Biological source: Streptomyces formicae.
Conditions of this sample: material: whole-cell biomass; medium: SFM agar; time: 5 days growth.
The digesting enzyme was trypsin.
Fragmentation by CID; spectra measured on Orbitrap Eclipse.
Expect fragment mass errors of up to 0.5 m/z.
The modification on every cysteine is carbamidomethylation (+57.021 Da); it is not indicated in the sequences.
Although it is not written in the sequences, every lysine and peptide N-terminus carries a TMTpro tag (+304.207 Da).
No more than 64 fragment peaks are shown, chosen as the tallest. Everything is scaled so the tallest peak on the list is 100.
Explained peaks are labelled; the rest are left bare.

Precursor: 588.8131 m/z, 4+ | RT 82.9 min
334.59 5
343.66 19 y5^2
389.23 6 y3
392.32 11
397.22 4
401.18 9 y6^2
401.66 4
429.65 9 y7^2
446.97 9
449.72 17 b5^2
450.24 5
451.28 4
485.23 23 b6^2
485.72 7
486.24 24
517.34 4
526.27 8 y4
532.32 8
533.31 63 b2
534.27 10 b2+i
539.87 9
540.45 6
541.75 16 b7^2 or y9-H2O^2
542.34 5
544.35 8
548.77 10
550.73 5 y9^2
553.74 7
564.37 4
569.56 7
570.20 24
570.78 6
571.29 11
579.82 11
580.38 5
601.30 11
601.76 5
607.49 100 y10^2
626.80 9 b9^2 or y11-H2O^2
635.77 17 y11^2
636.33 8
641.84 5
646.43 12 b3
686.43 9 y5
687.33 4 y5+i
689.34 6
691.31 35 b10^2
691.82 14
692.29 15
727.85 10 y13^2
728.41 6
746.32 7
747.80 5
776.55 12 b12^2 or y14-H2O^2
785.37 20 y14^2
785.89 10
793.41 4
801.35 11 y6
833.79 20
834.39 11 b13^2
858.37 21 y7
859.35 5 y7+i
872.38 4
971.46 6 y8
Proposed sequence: LDLHDALGLELGDCHTIR
ID confidence: 99%
Also possible: -
Modified residues: only the fixed ones | Formula: C95[13C]7H167N27[15N]2O32S | Theoretical neutral mass: 2351.2228 Da | Bond coverage: 14 of 17 | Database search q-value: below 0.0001 | Protein match: carbonic anhydrase (KY5_2073, A0A291Q5S9) | Location: 62-79 | Taxon: Streptomyces formicae